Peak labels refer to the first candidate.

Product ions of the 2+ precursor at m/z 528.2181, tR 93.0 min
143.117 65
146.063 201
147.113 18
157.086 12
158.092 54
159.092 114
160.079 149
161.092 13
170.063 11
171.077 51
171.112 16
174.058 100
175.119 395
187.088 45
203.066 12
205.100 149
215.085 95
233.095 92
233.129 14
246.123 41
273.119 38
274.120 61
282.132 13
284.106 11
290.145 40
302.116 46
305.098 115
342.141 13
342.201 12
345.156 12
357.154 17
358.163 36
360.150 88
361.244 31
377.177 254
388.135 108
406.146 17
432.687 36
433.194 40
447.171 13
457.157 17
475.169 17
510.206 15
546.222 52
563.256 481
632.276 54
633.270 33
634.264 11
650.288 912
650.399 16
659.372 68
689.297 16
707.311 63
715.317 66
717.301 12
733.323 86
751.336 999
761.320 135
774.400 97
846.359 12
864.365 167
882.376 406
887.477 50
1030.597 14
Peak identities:
y1 +R	175.119
y2 +D	290.145
y3 +S	377.177
y4 +W	563.256
y4^2	282.132
y5 +S	650.288
y6 +T	751.336
y7 +M	882.376
b1 +[+42.0106]-M	174.058
b2 +M	305.098
b3 +T	406.146
y1-NH3	158.092
y2-NH3	273.119
y3-NH3	360.150
y5-H2O	632.276
y6-H2O	733.323
y7-H2O	864.365
y7-H2O^2	432.687
b3-H2O	388.135
b4-H2O	475.169
a1	146.063
int. SD	203.066
int. MT-CO	205.100
int. MT-H2O	215.085
int. MT	233.095
int. SW-CO	246.123
int. SW	274.120
imm(W)	159.092
Sequences that fit: {"[+42.0106]-MMTSWSDR": "high, 99%"}
PTMs: acetylation on the N-terminus
Elemental formula: C43H66N12O15S2
Calculated monoisotopic mass: 1054.4212 Da
Precursor mass error: +0.4 ppm
Matched intensity: 80%
Protein match: Cytosolic purine 5'-nucleotidase (Nt5c2, D3ZMY7)
Protein's organism: Rattus norvegicus
Neutral mass: 1054.422 Da
Order not shown by the fragments: none

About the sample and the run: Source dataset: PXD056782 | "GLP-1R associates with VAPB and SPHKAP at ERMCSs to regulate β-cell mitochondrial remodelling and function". This sample is of Rattus norvegicus origin. Sample details: material: beta cell line (insulinoma cells); extract: anti-FLAG co-immunoprecipitate, on-bead tryptic digest. The protease here was trypsin. Fragmentation was carried out by HCD, with Q Exactive as the instrument.